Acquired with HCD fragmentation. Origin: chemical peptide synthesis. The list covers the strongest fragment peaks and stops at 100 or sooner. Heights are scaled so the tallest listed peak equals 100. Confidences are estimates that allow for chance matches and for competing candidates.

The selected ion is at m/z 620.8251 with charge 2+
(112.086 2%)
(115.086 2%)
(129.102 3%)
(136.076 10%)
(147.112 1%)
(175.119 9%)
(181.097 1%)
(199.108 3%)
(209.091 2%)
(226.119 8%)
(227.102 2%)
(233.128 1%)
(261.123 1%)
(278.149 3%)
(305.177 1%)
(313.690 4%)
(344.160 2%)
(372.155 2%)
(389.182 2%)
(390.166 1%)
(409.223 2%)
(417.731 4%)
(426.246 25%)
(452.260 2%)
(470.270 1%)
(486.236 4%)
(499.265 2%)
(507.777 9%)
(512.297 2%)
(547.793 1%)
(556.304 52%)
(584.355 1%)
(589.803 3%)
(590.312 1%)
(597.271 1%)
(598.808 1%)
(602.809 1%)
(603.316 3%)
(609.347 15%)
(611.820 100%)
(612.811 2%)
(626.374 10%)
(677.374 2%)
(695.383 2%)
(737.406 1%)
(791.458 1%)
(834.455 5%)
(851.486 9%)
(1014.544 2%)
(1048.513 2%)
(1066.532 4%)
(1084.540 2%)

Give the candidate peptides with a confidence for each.
EPYPQPPTRR
Probability correct: 99%

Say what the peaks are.
611.820 precursor-H2O++, 556.304 y9++, 426.246 y7++, 609.347 y5-NH3+, 136.076 Y immonium, 626.374 y5+, 175.119 y1+, 507.777 y8++, 851.486 y7+, 226.119 internal PQ, 834.455 y7-NH3+, 417.731 y7-NH3++, 313.690 y5++, 1066.532 b9+, 486.236 internal PYPQ, 199.108 a2+, 452.260 internal PPTR, 1048.513 b9-H2O+, 1014.544 y8+, 209.091 b2-H2O+, 372.155 b3-H2O+, 389.182 internal YPQ, 112.086 R-NH3 immonium, 227.102 b2+, 677.374 internal PQPPTR, 512.297 y4-NH3+, 499.265 y8-NH3++, 233.128 internal PY-CO, 597.271 b5-H2O+, 547.793 y9-NH3++, 737.406 y6-NH3+, 261.123 internal PY, 390.166 b3+, 305.177 y5-NH3++